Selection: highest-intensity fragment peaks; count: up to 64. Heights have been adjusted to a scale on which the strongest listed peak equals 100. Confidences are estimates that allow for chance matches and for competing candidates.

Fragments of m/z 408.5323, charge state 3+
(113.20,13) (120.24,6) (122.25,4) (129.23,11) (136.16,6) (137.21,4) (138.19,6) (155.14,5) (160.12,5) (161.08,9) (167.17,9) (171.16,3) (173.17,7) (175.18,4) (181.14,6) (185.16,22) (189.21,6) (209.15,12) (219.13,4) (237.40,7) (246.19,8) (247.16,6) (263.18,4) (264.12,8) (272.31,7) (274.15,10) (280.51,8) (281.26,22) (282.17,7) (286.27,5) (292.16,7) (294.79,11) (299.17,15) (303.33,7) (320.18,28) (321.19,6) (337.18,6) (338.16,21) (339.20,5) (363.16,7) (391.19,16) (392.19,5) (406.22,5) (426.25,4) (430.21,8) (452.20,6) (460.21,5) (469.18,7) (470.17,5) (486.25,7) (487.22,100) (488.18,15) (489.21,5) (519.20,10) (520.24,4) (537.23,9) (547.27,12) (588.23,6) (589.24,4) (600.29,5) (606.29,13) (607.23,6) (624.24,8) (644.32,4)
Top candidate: EAHAQSIGMNR(+10) - 0.99
Share of listed intensity explained: 51%
Bonds covered: 7 of 10
Measured neutral mass: 1222.575 Da
Order taken from the database: E1-H3, A4-Q5
Assigned peaks:
(113.20,13)[?] (120.24,6)[?] (122.25,4)[?] (129.23,11)[?] (136.16,6)[?] (137.21,4)[?] (138.19,6)[?] (155.14,5)[?] (160.12,5)[?] (161.08,9)[?] (167.17,9)[y1-H2O] (171.16,3)[?] (173.17,7)[?] (175.18,4)[?] (181.14,6)[?] (185.16,22)[y1] (189.21,6)[?] (209.15,12)[?] (219.13,4)[?] (237.40,7)[?] (246.19,8)[?] (247.16,6)[?] (263.18,4)[?] (264.12,8)[?] (272.31,7)[?] (274.15,10)[?] (280.51,8)[?] (281.26,22)[y2-H2O] (282.17,7)[?] (286.27,5)[?] (292.16,7)[?] (294.79,11)[?] (299.17,15)[y2] (303.33,7)[?] (320.18,28)[b3-H2O] (321.19,6)[?] (337.18,6)[?] (338.16,21)[b3] (339.20,5)[?] (363.16,7)[?] (391.19,16)[b4-H2O] (392.19,5)[b4-H2O+i] (406.22,5)[?] (426.25,4)[?] (430.21,8)[y3] (452.20,6)[?] (460.21,5)[?] (469.18,7)[y4-H2O] (470.17,5)[?] (486.25,7)[?] (487.22,100)[y4] (488.18,15)[y4+i] (489.21,5)[?] (519.20,10)[b5-H2O] (520.24,4)[?] (537.23,9)[b5] (547.27,12)[?] (588.23,6)[?] (589.24,4)[?] (600.29,5)[y5] (606.29,13)[b6-H2O] (607.23,6)[?] (624.24,8)[b6] (644.32,4)[?]

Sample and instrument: The sample was taken from Homo sapiens. The data come from Orbitrap Fusion. Fragments were measured at unit resolution, so match them within 0.5 m/z.